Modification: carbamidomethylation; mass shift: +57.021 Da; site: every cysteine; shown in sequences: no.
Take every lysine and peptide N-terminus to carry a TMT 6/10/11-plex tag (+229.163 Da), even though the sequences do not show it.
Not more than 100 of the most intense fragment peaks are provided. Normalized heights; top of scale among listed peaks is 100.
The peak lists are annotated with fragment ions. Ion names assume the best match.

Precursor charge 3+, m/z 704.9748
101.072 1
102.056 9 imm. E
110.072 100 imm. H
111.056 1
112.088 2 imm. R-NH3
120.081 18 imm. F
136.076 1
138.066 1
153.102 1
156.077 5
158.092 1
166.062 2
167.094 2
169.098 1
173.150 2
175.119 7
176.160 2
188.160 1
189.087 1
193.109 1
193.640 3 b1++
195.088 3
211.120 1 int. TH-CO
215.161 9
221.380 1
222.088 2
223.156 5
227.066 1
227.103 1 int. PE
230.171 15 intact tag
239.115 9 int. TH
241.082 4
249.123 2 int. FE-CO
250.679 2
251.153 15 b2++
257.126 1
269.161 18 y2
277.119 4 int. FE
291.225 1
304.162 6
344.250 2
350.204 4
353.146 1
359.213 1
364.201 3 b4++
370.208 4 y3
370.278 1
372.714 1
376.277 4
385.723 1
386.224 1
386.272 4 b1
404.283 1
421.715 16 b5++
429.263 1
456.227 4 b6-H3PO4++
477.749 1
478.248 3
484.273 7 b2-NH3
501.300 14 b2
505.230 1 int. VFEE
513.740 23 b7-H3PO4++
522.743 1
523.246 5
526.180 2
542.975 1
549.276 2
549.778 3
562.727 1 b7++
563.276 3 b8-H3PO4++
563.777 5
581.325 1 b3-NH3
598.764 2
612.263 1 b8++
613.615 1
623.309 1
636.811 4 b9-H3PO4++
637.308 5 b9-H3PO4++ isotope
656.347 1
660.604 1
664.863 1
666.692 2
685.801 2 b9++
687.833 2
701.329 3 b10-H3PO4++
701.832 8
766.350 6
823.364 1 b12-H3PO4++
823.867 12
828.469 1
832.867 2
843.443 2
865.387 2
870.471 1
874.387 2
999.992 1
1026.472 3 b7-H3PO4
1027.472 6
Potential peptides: {"RDPEDS[Phospho]DVFEEDTHL": "high, 99%"}
Precursor mass error: +6.5 ppm; Bonds covered: 9 of 14; Source protein: Podocalyxin-like protein 2 (Podxl2, Q8CAE9); Residues: 589-603; Protein's organism: Mus musculus

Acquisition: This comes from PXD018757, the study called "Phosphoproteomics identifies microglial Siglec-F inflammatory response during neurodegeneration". The sample is from Mus musculus. Experimental condition: method: TMT labelled, phosphopeptide enrichment, LC-MS/MS. Enzyme used for proteolysis: trypsin. Frag. method: HCD.